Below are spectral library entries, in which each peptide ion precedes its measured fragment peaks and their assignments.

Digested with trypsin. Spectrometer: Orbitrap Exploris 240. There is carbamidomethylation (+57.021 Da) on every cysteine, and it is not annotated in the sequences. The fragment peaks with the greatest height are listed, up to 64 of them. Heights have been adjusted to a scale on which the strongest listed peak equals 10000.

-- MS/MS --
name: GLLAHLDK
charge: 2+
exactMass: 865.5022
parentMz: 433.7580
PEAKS
136.0757  110
141.1023  333
143.1179  10000 a2
169.0972  294
175.1190  879
183.1855  301
211.1805  826
214.1550  132
239.1752  301
241.1184  170
256.2018  4067 a3
256.6450  329 y4++
262.1390  122 y2
284.1967  887 b3
318.1771  107
338.1711  134
355.1976  291
355.2337  156 b4
356.1812  211
398.2035  467
415.2298  595
452.2504  548
469.2408  133
494.2731  175 y4-H2O
495.2561  1151 y4-NH3
512.2830  3533 y4
565.3097  338 y5-H2O
566.2930  399 y5-NH3
583.3201  8320 y5
625.3181  155
640.3430  125
696.4051  3083 y6
Probability correct: 0.95